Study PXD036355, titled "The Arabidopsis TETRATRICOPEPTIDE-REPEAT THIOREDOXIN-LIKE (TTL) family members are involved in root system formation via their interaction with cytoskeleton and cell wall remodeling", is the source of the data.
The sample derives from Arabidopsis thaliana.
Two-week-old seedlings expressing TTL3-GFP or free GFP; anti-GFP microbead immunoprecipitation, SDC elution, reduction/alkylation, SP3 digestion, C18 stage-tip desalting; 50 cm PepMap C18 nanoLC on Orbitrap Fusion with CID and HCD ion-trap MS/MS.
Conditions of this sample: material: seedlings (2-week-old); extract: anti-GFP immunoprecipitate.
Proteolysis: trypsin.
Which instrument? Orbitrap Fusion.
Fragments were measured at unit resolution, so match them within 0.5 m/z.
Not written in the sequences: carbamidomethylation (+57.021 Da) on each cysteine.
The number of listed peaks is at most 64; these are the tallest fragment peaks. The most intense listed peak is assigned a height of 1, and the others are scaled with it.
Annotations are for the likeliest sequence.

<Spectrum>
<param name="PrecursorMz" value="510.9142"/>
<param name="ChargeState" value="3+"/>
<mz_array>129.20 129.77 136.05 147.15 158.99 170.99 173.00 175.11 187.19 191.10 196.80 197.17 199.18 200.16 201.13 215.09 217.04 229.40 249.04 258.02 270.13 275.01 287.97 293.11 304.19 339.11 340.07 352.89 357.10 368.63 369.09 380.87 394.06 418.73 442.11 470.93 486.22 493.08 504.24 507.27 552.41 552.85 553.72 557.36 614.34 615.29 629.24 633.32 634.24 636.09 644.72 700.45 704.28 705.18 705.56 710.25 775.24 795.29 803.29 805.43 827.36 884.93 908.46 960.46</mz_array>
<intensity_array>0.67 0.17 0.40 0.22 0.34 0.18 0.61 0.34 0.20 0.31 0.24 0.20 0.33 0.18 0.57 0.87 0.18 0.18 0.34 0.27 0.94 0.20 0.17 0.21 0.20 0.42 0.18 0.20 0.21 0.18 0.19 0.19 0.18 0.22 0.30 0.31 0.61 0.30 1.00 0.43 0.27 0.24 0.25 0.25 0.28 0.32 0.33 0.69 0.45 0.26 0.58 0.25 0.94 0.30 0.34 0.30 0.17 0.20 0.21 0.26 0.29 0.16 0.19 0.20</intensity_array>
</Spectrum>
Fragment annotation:
175.11: y1
215.09: a2
304.19: y2
352.89: y6^2
504.24: y4
614.34: b12^2
633.32: y5
644.72: y12^2
704.28: y6
705.18: y6+i
803.29: y7
827.36: b8
Peptide matches:
1. ELPGDSEVAESLER (very high)
Modified residues: none | Mass error: -0.1 ppm | Bond coverage: 7 of 13 | Order not fixed by the main ion series: E1-L2, P3-E7, S11-L12